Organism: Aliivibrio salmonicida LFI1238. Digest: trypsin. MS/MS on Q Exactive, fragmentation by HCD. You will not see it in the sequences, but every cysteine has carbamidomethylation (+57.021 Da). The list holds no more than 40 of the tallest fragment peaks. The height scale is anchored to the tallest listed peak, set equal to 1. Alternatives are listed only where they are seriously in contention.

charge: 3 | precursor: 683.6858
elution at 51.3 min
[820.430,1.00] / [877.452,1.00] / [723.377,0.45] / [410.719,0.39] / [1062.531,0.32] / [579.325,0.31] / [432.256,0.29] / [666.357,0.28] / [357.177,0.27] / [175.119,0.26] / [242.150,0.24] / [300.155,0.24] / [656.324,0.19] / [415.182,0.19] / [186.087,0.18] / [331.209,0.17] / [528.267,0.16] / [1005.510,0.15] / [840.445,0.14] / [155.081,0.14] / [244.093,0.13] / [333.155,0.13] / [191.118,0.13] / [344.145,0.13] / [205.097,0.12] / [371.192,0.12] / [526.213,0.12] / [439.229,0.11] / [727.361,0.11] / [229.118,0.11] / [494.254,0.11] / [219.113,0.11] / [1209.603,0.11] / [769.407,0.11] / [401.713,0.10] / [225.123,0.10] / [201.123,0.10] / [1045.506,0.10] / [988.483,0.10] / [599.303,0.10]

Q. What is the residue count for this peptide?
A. 20 residues.

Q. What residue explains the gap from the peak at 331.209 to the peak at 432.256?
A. Measured gap 101.047 versus residue mass 101.048: a match to threonine (T).

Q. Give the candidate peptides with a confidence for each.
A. LQDLDALAFGQGPGSFTGVR
How sure: 0.99
Also possible: none close

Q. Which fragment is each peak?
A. GP internal (155.081); y1 (175.119); GQ internal (186.087); AF-CO internal (191.118); DL-CO internal (201.123); FG internal (205.097); AF internal (219.113); b2-NH3 (225.123); DL internal (229.118); b2 (242.150); QD internal (244.093); LDA internal (300.155); y3 (331.209); FGQ internal (333.155); DLD internal (344.145); b3 (357.177); DALA internal (371.192); y8-H2O++ (401.713); y8++ (410.719); DLDA internal (415.182); y4 (432.256); y9++ (439.229); y10-H2O++ (494.254); y5 (579.325); b6 (656.324); y6 (666.357); y7 (723.377); b7 (769.407); y8 (820.430); b8 (840.445); y9 (877.452); y10-NH3 (988.483); y10 (1005.510); y11-NH3 (1045.506); y11 (1062.531); y12 (1209.603)

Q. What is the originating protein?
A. tRNA threonylcarbamoyladenosine biosynthesis protein TsaB (VSAL_I0910, B6EI13), residues 55 to 74.

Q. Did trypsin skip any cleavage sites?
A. The peptide contains none.

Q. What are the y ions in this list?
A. y1, y3, y4, y5, y6, y7, y8, y9, y10, y11 and y12.

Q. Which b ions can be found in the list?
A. b2, b3, b6, b7 and b8.